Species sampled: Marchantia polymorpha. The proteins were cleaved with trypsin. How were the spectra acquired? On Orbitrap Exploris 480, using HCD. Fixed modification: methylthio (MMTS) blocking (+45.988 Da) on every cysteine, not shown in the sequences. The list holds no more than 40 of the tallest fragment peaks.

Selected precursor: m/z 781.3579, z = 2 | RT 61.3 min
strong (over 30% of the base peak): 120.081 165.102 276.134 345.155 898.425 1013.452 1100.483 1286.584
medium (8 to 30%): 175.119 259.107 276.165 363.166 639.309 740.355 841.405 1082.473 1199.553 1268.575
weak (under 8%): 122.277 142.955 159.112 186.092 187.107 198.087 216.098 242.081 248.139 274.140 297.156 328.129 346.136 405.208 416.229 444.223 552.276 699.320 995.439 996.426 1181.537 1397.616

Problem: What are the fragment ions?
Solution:
y1 +R: 175.12
y2 +T: 276.17
y3 +E: 405.21
y4 +F: 552.28
y5 +S: 639.31
y6 +T: 740.36
y7 +T: 841.41
y8 +G: 898.43
y9 +N(deam): 1013.45
y10 +S: 1100.48
y11 +V: 1199.55
y12 +S: 1286.58
b2 +FQ: 276.13
b3 +S: 363.17
y9-H2O: 995.44
y9-NH3: 996.43
y10-H2O: 1082.47
y11-H2O: 1181.54
y12-H2O: 1268.58
y13-NH3: 1397.62
b2-NH3: 259.11
b3-H2O: 345.16
b3-NH3: 346.14
b4-H2O: 444.22
a2: 248.14
SV-CO internal: 159.11
SV internal: 187.11
QS-H2O internal: 198.09
QS internal: 216.10
SVS internal: 274.14
imm(F): 120.08

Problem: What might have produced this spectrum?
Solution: FQSVSN(deam)GTTSFETR
How sure: 0.99